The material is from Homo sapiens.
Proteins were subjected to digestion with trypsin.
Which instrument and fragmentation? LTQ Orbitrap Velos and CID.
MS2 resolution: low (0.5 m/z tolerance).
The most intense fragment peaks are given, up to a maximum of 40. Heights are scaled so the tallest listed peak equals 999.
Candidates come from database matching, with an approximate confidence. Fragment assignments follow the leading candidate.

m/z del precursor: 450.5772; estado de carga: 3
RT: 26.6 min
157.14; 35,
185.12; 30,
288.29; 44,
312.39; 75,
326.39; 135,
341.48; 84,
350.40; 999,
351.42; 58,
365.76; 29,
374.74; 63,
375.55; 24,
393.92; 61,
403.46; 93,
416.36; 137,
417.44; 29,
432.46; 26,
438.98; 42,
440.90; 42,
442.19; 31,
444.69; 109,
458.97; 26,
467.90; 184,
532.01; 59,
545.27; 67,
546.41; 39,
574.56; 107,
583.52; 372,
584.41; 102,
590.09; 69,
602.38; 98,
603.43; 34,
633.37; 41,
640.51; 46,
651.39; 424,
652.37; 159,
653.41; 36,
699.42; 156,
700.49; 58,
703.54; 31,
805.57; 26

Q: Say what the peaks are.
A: 288.29 y2 +LR, 416.36 y3 +Q, 545.27 y4 +E, 602.38 y5 +G, 699.42 y6 +P, 350.40 y6++, 393.92 y7++ +S, 583.52 y10++ +EHL, 185.12 b2 +AL, 651.39 b6, 326.39 b6++, 374.74 b7++ +P, 805.57 b8 +G, 403.46 b8++, 467.90 b9++ +E, 532.01 b10++ +Q, 574.56 y10-H2O++, 633.37 b6-H2O, 365.76 b7-H2O++, 444.69 parent-H2O+++, 417.44 y3 iso1, 603.43 y5 iso1, 652.37 b6 iso1, 700.49 y6 iso1

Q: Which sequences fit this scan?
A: ALEHLSPGEQLR
Estimated probability: 0.99

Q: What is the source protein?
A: Androgen receptor (AR, P10275), residues 253 to 264.

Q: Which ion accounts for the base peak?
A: mz=350.40; ion=y6++; description=the last 6 residues (PGEQLR), charge 2+

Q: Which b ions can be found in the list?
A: b2, b6, b7, b8, b9 and b10.

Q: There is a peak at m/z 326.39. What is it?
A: Identity of m/z 326.39: b6++ - the first 6 residues (ALEHLS), charge 2+.